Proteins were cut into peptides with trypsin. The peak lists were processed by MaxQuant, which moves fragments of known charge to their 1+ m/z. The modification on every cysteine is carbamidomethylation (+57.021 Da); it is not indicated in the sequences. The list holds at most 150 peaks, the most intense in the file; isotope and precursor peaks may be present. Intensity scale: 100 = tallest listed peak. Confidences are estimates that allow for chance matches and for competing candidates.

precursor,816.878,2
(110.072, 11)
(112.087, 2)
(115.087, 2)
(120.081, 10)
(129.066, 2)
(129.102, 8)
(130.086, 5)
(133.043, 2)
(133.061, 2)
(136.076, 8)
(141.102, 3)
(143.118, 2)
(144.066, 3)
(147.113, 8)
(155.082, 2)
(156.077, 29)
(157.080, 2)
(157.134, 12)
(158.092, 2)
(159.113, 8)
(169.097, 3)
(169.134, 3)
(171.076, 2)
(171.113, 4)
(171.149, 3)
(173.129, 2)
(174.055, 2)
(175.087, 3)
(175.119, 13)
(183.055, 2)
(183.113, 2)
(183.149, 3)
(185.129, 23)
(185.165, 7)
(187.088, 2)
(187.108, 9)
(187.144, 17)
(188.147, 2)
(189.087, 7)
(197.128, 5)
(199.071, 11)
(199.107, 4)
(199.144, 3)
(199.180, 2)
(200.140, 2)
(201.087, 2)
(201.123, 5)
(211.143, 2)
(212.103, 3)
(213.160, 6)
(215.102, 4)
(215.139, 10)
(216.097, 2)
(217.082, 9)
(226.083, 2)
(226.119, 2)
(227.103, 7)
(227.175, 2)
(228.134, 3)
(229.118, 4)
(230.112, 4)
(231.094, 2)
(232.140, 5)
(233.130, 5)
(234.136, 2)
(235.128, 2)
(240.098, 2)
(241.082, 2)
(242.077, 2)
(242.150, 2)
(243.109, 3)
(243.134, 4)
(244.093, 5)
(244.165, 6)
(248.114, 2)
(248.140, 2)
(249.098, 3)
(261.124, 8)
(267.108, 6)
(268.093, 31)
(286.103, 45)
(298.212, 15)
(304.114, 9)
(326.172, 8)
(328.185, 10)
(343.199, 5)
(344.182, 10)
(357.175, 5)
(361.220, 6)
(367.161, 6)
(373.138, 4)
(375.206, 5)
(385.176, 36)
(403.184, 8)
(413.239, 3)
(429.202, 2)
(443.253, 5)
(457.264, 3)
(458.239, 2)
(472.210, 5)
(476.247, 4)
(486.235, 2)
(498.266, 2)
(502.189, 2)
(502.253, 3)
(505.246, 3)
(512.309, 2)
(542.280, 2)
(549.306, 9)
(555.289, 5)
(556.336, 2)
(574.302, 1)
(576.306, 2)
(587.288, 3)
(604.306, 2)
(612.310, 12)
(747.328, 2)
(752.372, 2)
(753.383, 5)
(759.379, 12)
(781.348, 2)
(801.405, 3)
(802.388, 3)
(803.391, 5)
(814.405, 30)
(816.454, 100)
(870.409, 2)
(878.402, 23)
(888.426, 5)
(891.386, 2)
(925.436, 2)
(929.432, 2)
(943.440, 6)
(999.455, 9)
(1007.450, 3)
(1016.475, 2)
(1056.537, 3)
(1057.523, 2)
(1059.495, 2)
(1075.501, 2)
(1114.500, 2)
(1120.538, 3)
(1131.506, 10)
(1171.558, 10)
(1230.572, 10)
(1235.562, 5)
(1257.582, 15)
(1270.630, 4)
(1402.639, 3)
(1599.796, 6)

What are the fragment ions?
y1 +H (156.077), y4 +ITQ (498.266), y5 +G (555.289), y6 +G (612.310), y7 +F (759.379), y8 +E (888.426), y9 +Q (1016.475), y10 +D (1131.506), y11 +V (1230.572), b2 +DT (217.082), b3 +S (304.114), b4 +V (403.184), b5 +V (502.253), y2-NH3 (267.108), y8-H2O (870.409), y9-NH3 (999.455), b2-H2O (199.071), b3-H2O (286.103), a2 (189.087), int. GGI (228.134), int. ITQ (343.199), int. DQE (373.138), int. FGGI (375.206), immonium H (110.072), immonium F (120.081), y1 isotope (157.080)

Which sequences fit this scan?
DTSVVDQEFGGITQH (99%)